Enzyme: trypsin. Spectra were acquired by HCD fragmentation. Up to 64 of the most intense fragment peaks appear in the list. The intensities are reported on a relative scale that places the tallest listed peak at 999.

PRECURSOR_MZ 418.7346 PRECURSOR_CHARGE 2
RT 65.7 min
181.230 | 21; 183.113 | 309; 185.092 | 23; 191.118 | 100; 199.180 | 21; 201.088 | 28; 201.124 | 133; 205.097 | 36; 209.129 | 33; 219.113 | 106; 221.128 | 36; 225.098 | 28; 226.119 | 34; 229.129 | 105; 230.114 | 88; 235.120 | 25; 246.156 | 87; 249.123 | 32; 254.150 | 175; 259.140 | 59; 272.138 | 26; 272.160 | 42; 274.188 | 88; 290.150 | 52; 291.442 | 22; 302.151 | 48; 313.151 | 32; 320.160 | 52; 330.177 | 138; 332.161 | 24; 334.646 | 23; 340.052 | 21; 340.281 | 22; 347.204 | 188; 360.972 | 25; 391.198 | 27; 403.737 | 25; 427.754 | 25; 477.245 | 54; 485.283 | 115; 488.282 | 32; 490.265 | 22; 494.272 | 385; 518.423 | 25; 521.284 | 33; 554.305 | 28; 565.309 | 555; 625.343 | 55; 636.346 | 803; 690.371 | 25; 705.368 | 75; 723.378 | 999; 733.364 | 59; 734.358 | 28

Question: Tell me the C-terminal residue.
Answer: Residue: arginine (R).

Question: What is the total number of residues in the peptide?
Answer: Peptide length = 8 residues.

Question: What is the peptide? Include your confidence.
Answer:
- LSAAFTAR (prob. 0.99)

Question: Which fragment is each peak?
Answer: {"y7": 723.378, "y6": 636.346, "y5": 565.309, "y4": 494.272, "b2-H2O": 183.113, "y3": 347.204, "b3-H2O": 254.150, "y3-NH3": 330.177, "b2": 201.124, "AF internal": 219.113, "y2-NH3": 229.129, "AF-CO internal": 191.118, "SAA internal": 230.114, "y2": 246.156, "y7-H2O": 705.368, "y4-NH3": 477.245, "AAF internal": 290.150, "AFT internal": 320.160, "AFT-H2O internal": 302.151, "b3": 272.160, "FT-CO internal": 221.128, "FT internal": 249.123, "AAFT internal": 391.198, "b5": 490.265}

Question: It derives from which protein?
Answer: Translocation and assembly module TamB C-terminal domain-containing protein (CT0208, Q8KFW2), residues 761 to 768.

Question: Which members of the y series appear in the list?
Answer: y2, y3, y4, y5, y6 and y7.